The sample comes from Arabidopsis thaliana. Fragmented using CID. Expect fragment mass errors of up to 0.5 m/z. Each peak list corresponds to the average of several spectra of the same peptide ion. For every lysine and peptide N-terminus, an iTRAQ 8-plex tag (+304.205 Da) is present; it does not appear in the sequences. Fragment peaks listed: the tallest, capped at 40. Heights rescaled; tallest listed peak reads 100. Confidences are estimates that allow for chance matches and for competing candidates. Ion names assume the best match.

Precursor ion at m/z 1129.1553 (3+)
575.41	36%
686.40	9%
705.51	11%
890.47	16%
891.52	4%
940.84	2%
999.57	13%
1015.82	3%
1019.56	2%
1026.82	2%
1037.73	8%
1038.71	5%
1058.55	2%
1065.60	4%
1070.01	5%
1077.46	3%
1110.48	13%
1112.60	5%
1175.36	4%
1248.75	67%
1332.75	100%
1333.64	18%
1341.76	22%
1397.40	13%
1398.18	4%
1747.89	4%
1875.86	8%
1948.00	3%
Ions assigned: 575.41: y_5 | 890.47: y_8 +SVE | 1037.73: y_9 +F | 1875.86: b_13 | 1175.36: b_18(2+) | 1248.75: b_19(2+) +F | 1341.76: b_21(2+) +SV | 686.40: y_6-18 | 1019.56: y_9-18 | 1015.82: b_15-18(2+) | 1332.75: b_21-18(2+) | 1397.40: b_22-18(2+) | 891.52: y_8 13C | 1038.71: y_9 13C
Top candidate: MLEM[Oxidation]DDEYEGNVEATGEDFSVEPTDSR
Assignment confidence: 35%
Not ruled out: M[Oxidation]LEMDDEYEGNVEATGEDFSVEPTDSR, 25%
The doubt is over which residue is modified.